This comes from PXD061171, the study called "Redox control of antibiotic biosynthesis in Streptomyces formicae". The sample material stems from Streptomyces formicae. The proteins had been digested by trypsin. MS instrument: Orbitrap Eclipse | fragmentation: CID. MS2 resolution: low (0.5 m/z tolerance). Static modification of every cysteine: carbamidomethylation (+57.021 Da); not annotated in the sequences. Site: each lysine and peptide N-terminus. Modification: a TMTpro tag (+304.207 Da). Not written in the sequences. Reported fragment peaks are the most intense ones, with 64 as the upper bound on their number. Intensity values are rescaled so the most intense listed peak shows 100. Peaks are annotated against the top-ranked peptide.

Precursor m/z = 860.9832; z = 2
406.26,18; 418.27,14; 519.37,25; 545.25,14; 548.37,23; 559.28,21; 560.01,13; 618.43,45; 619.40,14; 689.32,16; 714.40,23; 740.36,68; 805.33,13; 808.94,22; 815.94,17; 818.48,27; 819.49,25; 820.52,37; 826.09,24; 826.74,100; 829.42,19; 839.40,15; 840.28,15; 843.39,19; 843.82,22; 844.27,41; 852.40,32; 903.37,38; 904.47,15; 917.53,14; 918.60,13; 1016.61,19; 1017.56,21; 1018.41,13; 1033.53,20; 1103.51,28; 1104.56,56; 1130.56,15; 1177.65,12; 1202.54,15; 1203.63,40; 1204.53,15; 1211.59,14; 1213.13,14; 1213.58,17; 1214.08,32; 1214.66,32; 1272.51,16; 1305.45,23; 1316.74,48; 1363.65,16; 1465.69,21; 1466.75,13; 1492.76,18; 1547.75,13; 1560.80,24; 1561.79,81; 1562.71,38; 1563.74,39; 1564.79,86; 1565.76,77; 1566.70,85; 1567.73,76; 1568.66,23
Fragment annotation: 406.26 = b1 | 519.37 = b2 | 545.25 = y5 | 618.43 = b3 | 619.40 = b3 M+1 | 689.32 = b4 | 818.48 = b5 | 852.40 = parent-H2O 2+ | 903.37 = y8 | 904.47 = y8 M+1 | 917.53 = b6 | 1016.61 = b7 | 1103.51 = y10 | 1202.54 = y11
Ranking:
1. TLVAEVVCGELAR: 90%
PTMs: only the fixed ones | Theoretical neutral mass: 1719.9514 Da | Share of listed intensity explained: 17% | Backbone bonds with an ion: 8 of 12 | Source protein: HipA-like kinase domain-containing protein (KY5_1082c, A0A291Q2W2) | Protein positions: 49-61 | Neutral mass: 1719.952 Da | Residues the ladder does not order: G9-R13